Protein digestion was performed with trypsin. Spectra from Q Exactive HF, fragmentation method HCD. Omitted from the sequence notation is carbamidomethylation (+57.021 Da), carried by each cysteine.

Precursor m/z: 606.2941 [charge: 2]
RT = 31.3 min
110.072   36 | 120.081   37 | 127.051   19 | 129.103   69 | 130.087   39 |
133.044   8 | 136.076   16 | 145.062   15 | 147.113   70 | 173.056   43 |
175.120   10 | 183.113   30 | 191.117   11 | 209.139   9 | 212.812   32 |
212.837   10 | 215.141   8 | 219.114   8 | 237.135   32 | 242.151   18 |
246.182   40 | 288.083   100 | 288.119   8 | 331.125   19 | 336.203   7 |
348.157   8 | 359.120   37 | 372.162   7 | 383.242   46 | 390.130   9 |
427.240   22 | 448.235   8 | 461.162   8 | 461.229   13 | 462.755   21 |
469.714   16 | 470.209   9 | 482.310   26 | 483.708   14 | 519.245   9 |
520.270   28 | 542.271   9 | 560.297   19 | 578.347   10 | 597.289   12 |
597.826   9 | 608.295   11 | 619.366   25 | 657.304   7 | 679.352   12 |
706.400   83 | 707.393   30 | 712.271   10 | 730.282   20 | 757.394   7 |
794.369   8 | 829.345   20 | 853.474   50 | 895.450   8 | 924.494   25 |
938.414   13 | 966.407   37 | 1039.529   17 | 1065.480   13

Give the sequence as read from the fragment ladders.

With a charge of 2+, the precursor at m/z 606.2941 amounts to 1210.574 Da as a neutral molecule.

The y series goes from the C-terminus, and its starting value is water plus a proton (19.018):
y1 147.113: +128.095 = K
y2 246.182: +99.069 = V
y3 383.242: +137.060 = H
y4 482.310: +99.068 = V
y5 619.366: +137.056 = H
y6 706.400: +87.034 = S
y7 853.474: +147.074 = F
y8 924.494: +71.020 = A
y9 1039.529: +115.035 = D
From the last y ion up to MH+: 172.05 = a gap that fits D + G (order open)

b series, read from the N-terminus, beginning at a proton (1.007):
b2 173.056: +172.049 = a gap that fits D + G (order open)
b3 288.083: +115.027 = D
b4 359.120: +71.037 = A
b? 730.282: +371.162 = a gap, left open
b? 829.345: +99.063 = V
b? 966.407: +137.062 = H
b? 1065.480: +99.073 = V
What remains between the final b ion and the whole peptide (MH+, less water)? 128.09 = K

Combined: [172.049]DAFSHVHVK. These steps give only the mass of each gap.

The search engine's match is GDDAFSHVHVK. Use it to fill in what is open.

172.049: GD, 172.048 by calculation
Peptide mass: 1210.573 Da (calculated).

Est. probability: 99%
Fragment matches:
110.072  imm H
120.081  imm F
129.103  y1-H2O+
130.087  y1-NH3+
145.062  a2+
147.113  y1+
173.056  b2+
191.117  internal AF-CO
209.139  internal HV-CO
219.114  internal AF
237.135  internal HV
246.182  y2+
288.083  b3+
331.125  a4+
336.203  internal VHV
359.120  b4+
383.242  y3+
427.240  y7++
461.229  internal SHVH
462.755  y8++
482.310  y4+
483.708  b9++
520.270  y9++
597.289  prec-H2O++
619.366  y5+
706.400  y6+
712.271  b7-H2O+
730.282  b7+
829.345  b8+
853.474  y7+
924.494  y8+
938.414  a9+
966.407  b9+
1039.529  y9+
1065.480  b10+